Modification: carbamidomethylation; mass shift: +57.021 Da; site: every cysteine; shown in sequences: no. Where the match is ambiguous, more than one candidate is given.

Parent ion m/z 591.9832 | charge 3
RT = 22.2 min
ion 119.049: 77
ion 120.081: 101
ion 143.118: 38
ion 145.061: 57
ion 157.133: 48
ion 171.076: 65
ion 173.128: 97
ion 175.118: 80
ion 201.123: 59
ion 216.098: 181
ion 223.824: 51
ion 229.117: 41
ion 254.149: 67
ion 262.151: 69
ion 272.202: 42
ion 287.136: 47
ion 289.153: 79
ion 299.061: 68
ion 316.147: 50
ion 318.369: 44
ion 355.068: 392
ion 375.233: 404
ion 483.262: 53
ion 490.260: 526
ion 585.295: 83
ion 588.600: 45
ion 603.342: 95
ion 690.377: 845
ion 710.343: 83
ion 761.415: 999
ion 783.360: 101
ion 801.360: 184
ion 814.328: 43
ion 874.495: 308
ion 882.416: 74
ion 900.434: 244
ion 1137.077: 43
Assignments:
175.12 → y1 +R
262.15 → y2 +S
375.23 → y3 +I
490.26 → y4 +D
603.34 → y5 +L
690.38 → y6 +S
761.42 → y7 +A
874.50 → y8 +L
145.06 → b2 +SG
216.10 → b3 +A
287.14 → b4 +A
585.30 → b7 +QGL
801.36 → b9 +SE
900.43 → b10 +V
783.36 → b9-H2O
882.42 → b10-H2O
173.13 → int. LS-CO
201.12 → int. LS
229.12 → int. EV
316.15 → int. SEV
Putative peptide: SGAAQGLSEVLASLDISR, 0.99
Calculated monoisotopic mass: 1772.9268 Da | Precursor mass error: +0.5 ppm | Intensity explained: 77% | Backbone bonds with an ion: 13 of 17 | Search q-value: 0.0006 | Organism: Dictyostelium discoideum | Order not shown by the fragments: S1-G2, Q5-L7, S8-E9

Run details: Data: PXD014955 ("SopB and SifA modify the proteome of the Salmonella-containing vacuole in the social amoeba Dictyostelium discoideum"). Species listed for the study: Dictyostelium discoideum and Salmonella enterica subsp. enterica serovar Typhimurium str. 14028S. Conditions of this sample: fraction: gel slice 2. Protease for the digest: trypsin. Fragmentation was carried out by HCD, with Q Exactive as the instrument.